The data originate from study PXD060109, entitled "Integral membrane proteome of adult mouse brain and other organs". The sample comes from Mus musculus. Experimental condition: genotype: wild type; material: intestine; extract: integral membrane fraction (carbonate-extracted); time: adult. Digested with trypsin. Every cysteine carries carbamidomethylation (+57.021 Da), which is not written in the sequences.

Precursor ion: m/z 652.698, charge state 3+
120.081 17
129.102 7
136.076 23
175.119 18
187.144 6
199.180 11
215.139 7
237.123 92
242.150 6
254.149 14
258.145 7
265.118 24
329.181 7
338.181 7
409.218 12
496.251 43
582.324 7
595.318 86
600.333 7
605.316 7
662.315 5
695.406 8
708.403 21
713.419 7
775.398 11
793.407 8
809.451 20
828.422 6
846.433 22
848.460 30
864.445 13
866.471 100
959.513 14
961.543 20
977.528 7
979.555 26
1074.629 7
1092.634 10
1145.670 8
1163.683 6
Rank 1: TYTGLSGLALLGTIVSAYR 0.99
PTMs: none
Calculated monoisotopic mass: 1955.0728 Da
From protein: E3 ubiquitin-protein ligase AMFR (Amfr, Q9R049)
Location: 16-34
Taxon: Mus musculus
Measured neutral mass: 1955.072 Da
Order not shown by the fragments: T1-Y2, T3-L8
Peak identities:
136.08 immonium Y
175.12 y1
187.14 internal-TI-28
215.14 internal-TI
237.12 a2
242.15 internal-GLA
258.15 internal-GLS
265.12 b2
329.18 internal-SGLA
338.18 y2
409.22 y3
496.25 y4
595.32 y5
662.32 b7-18
708.40 y6
775.40 b8-18
793.41 b8
809.45 y7
846.43 b9-18
848.46 y8-18
864.45 b9
866.47 y8
959.51 b10-18
961.54 y9-18
977.53 b10
979.56 y9
1074.63 y10-18
1092.63 y10
1145.67 y11-18
1163.68 y11